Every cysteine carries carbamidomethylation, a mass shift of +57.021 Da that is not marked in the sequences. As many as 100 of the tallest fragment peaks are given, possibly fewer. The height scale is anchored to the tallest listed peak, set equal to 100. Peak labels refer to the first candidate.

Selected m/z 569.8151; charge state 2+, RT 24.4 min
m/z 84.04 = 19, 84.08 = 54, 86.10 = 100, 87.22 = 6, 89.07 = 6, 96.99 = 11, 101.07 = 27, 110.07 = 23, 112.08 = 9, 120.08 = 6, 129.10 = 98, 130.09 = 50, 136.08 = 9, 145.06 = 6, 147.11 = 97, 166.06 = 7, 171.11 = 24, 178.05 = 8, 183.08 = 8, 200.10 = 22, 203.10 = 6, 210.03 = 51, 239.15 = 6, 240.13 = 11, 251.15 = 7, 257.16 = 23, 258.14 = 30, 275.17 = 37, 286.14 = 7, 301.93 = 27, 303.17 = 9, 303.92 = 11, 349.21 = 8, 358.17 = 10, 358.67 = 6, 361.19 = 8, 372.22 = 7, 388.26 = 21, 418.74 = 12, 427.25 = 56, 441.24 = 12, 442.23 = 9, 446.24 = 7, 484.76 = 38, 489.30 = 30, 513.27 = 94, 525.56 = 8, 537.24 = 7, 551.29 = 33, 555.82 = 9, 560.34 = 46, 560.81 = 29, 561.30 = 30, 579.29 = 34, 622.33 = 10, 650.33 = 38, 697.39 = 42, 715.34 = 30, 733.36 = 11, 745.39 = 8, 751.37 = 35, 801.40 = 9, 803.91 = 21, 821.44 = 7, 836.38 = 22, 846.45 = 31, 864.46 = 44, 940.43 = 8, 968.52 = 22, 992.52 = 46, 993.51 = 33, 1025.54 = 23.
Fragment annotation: 147.11: y1 +K | 275.17: y2 +Q | 388.26: y3 +L | 489.30: y4 +T | 560.34: y5 +A | 697.39: y6 +H | 349.21: y6^2+ | 427.25: y7^2+ +K(+27.99) | 968.52: y8 +D | 484.76: y8^2+ | 1025.54: y9 +G | 513.27: y9^2+ | 171.11: b2 +LG | 286.14: b3 +D | 442.23: b4 +K(+27.99) | 579.29: b5 +H | 650.33: b6 +A | 751.37: b7 +T | 864.46: b8 +L | 992.52: b9 +Q | 129.10: y1-H2O | 130.09: y1-NH3 | 257.16: y2-H2O | 418.74: y7-NH3^2+ | 733.36: b7-H2O | 846.45: b8-H2O | 258.14: a3 | 551.29: a5 | 560.81: parent-H2O^2+ | 561.30: parent-NH3^2+ | 84.04: immonium Q-NH3 | 84.08: immonium K-NH3 | 86.10: immonium L/I | 101.07: immonium Q | 110.07: immonium H
Assignment: LGDK(+27.99)HATLQK 90%
Formula: C49H83N15O16; Calculated monoisotopic mass: 1137.6142 Da; Matched intensity: 75%; Bonds covered: 9 of 9; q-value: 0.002

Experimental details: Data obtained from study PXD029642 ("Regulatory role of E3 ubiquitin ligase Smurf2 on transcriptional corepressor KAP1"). Origin (species): Homo sapiens. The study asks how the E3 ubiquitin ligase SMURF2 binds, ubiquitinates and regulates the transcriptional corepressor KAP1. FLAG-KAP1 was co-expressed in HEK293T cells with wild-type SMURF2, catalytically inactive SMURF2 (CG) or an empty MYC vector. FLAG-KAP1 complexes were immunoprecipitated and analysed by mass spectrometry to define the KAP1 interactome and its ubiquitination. Conditions of this sample: strain: HEK293T; material: cells; genotype: FLAG-KAP1 overexpression. Protease for the digest: trypsin. Instrument: Q Exactive; fragmentation: HCD.